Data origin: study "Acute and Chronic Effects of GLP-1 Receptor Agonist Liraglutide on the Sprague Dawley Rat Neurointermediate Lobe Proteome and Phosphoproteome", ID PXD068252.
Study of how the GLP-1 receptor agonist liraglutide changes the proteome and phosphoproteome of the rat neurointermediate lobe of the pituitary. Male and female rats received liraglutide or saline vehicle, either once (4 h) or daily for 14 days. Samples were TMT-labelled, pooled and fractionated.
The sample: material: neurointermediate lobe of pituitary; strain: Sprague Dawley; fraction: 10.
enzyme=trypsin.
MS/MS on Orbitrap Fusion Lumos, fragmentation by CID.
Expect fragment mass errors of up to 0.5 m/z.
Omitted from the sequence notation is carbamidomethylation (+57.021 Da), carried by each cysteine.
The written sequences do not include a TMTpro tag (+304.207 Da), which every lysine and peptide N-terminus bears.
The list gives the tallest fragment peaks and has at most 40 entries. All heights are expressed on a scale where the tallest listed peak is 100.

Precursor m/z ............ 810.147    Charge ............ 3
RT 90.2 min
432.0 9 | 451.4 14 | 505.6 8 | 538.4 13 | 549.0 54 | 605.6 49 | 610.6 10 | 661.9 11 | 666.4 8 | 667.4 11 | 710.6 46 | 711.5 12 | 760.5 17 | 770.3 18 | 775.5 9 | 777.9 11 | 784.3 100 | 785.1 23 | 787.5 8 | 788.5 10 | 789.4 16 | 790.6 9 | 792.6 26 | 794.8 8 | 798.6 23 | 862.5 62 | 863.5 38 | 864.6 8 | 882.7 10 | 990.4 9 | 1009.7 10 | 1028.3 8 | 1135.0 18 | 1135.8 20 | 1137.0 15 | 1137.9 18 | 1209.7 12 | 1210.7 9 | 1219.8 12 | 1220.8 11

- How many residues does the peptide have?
  13 amino acid residues.

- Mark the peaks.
  y5++ at 432.0, y1 at 451.4, y6++ at 505.6, y2 at 538.4, b4++ at 549.0, b5++ at 605.6, y8++ at 610.6, y3 at 666.4, y9++ at 667.4, b7++ at 710.6, b8++ at 784.3, y11++ at 789.4, y5 at 862.5, y5 13C at 863.5, y6 at 1009.7, b5 at 1209.7, b5 13C at 1210.7, y8 at 1219.8, y8 13C at 1220.8

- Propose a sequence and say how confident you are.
  KDEDIPLFPVQSK, confident, 99%

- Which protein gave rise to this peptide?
  ATP-dependent RNA helicase (Ddx24, A0A8I6AFW4), residues 731 to 743.